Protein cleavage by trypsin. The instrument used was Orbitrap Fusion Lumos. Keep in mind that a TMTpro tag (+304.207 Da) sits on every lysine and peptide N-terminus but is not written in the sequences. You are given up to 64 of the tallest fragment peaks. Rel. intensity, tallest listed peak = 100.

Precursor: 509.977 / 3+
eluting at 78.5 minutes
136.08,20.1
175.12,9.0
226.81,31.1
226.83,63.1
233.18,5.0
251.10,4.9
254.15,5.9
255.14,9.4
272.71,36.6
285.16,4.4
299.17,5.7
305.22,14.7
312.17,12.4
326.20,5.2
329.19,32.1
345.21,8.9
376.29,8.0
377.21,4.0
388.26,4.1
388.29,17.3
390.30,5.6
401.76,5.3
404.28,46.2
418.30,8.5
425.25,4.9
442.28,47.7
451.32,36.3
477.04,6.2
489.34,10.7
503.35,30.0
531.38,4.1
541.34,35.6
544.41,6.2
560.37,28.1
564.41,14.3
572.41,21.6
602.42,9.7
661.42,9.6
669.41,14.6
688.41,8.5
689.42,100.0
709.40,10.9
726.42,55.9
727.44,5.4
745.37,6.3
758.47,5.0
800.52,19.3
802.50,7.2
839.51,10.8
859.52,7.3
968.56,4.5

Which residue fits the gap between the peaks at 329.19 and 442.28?
Spacing 113.09 -> leucine or isoleucine (L/I), residue mass 113.08.

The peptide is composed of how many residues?
Peptide length = 12 residues.

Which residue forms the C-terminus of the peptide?
Arginine, symbol R.

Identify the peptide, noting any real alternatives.
VVGQ[Deamidated]LGQVLGPR
Match probability: 99%

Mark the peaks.
175.12 [y1], 255.14 [y2-NH3], 285.16 [int(GQV)], 299.17 [int(LGQ)], 305.22 [intact tag], 312.17 [y3-NH3], 329.19 [y3], 376.29 [a1], 404.28 [b1], 425.25 [y4-NH3], 442.28 [y4], 503.35 [b2], 541.34 [y5], 560.37 [b3], 661.42 [a4], 669.41 [y6], 689.42 [b4], 709.40 [y7-NH3], 726.42 [y7], 802.50 [b5], 839.51 [y8], 859.52 [b6]

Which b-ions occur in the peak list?
b1, b2, b3, b4, b5 and b6.

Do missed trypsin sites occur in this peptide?
There are none.